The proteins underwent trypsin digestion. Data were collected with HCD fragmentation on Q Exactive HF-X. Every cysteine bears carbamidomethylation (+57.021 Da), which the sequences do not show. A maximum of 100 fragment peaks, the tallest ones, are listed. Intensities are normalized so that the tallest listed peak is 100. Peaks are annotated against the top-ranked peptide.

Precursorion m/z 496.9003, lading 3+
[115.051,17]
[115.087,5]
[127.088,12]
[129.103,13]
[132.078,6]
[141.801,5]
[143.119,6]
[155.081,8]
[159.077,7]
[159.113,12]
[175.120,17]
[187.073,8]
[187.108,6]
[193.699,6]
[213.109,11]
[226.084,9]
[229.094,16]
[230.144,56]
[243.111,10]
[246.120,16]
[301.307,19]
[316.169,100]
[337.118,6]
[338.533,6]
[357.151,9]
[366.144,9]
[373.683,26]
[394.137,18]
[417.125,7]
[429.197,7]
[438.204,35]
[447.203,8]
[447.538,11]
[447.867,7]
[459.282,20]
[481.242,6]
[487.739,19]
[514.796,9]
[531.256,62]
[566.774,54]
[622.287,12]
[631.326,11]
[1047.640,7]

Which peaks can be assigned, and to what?
316.169: y6^2+, 531.256: y10^2+, 230.144: y4^2+, 566.774: y11^2+, 438.204: y8^2+, 373.683: y7^2+, 459.282: y4, 487.739: y9^2+, 115.051: b2, 175.120: y1, 229.094: b3, 159.113: internal-SV-28, 622.287: y12-17^2+, 631.326: y6, 243.111: internal-NQ, 357.151: b4, 187.073: internal-N[Deamidated]A, 417.125: internal-EN[Deamidated]GN[Deamidated], 429.197: y8-18^2+, 159.077: internal-AS, 187.108: internal-SV

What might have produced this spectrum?
GGNQASVEN[Deamidated]GN[Deamidated]AGRR
Match probability: 0.99

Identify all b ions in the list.
b2, b3 and b4.

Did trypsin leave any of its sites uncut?
Yes; the enzyme missed 1, after R14.

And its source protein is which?
Extracellular superoxide dismutase [Cu-Zn] (SOD3, P08294), residues 190 to 204.